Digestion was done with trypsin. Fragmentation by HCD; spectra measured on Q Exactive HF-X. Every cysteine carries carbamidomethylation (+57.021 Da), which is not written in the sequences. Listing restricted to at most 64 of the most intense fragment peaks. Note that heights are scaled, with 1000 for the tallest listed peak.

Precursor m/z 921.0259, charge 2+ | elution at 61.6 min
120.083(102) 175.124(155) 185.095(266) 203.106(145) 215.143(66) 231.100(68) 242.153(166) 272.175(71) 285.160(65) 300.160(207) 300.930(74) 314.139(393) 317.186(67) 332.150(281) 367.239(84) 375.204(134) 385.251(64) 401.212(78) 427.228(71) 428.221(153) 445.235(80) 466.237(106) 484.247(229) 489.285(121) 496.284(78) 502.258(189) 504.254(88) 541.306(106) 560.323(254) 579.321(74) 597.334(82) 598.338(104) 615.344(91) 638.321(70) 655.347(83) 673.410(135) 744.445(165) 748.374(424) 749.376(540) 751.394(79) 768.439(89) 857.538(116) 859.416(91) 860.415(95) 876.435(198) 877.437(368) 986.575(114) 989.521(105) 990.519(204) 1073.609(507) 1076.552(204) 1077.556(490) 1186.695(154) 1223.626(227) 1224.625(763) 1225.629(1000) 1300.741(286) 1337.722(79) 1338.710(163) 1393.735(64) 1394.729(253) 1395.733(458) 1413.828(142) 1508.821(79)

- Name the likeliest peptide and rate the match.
  #1 ADLQLNISELAIASNLR, probability 99%

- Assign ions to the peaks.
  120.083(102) [n/a] 175.124(155) [y_1] 185.095(266) [n/a] 203.106(145) [n/a] 215.143(66) [n/a] 231.100(68) [n/a] 242.153(166) [n/a] 272.175(71) [n/a] 285.160(65) [n/a] 300.160(207) [b_3] 300.930(74) [n/a] 314.139(393) [n/a] 317.186(67) [n/a] 332.150(281) [n/a] 367.239(84) [n/a] 375.204(134) [n/a] 385.251(64) [n/a] 401.212(78) [n/a] 427.228(71) [n/a] 428.221(153) [b_4] 445.235(80) [n/a] 466.237(106) [n/a] 484.247(229) [n/a] 489.285(121) [y_4] 496.284(78) [n/a] 502.258(189) [n/a] 504.254(88) [n/a] 541.306(106) [b_5] 560.323(254) [y_5] 579.321(74) [n/a] 597.334(82) [n/a] 598.338(104) [n/a] 615.344(91) [n/a] 638.321(70) [b_6-NH3] 655.347(83) [b_6] 673.410(135) [y_6] 744.445(165) [y_7] 748.374(424) [n/a] 749.376(540) [n/a] 751.394(79) [n/a] 768.439(89) [b_7] 857.538(116) [y_8] 859.416(91) [n/a] 860.415(95) [n/a] 876.435(198) [n/a] 877.437(368) [n/a] 986.575(114) [y_9] 989.521(105) [n/a] 990.519(204) [n/a] 1073.609(507) [y_10] 1076.552(204) [n/a] 1077.556(490) [n/a] 1186.695(154) [y_11] 1223.626(227) [n/a] 1224.625(763) [n/a] 1225.629(1000) [n/a] 1300.741(286) [y_12] 1337.722(79) [n/a] 1338.710(163) [n/a] 1393.735(64) [n/a] 1394.729(253) [n/a] 1395.733(458) [n/a] 1413.828(142) [y_13] 1508.821(79) [n/a]

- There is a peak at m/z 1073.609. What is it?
  Assignment for m/z 1073.609: y_10, i.e. the last 10 residues (SELAIASNLR), charge 1+.

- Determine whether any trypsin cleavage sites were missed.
  No missed cleavages.